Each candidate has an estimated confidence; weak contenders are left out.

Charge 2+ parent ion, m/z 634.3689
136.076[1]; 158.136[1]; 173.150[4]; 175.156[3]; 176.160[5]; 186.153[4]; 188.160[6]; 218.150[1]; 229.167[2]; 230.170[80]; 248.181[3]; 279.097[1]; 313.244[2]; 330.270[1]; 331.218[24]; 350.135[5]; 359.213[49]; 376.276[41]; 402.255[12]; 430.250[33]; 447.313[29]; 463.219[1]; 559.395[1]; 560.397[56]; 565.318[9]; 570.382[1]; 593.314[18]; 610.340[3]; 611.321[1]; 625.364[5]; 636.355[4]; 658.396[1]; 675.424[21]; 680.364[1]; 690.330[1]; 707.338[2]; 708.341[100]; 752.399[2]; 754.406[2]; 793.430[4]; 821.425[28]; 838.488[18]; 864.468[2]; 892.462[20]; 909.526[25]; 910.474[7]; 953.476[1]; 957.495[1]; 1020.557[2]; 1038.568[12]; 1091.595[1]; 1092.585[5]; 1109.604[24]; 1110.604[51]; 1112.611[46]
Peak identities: b4+ = 708.341, whole tag = 230.170, y3+ = 560.397, b1+ = 359.213, y1+ = 376.276, b2+ = 430.250, y2+ = 447.313, b5+ = 821.425, y6+ = 909.526, a1+ = 331.218, y4+ = 675.424, b6+ = 892.462, y5+ = 838.488, b3+ = 593.314, a2+ = 402.255, a3+ = 565.318, p-H2O++ = 625.364, internal AYD = 350.135, a5+ = 793.430, a6+ = 864.468, b4-H2O+ = 690.330, y4-NH3+ = 658.396, imm Y = 136.076, internal YD = 279.097, internal AYDL = 463.219
Sequence: (tmt)-EAYDLAK(tmt)
Confidence: 0.99
Mods: a TMT 6/10/11-plex tag on the N-terminus and a TMT 6/10/11-plex tag on K7
Molecular formula: C52[13C]8H96N10[15N]2O17
Order taken from the database: none

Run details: The sample was obtained from Drosophila melanogaster. Recorded for this sample: run type: fraction series; strain: w1118; material: thorax (skeletal muscle), male; mixed conditions: age 1 week and 8 weeks; fraction: 9. Digested with trypsin. Precursors were fragmented using HCD; instrument: Orbitrap Fusion.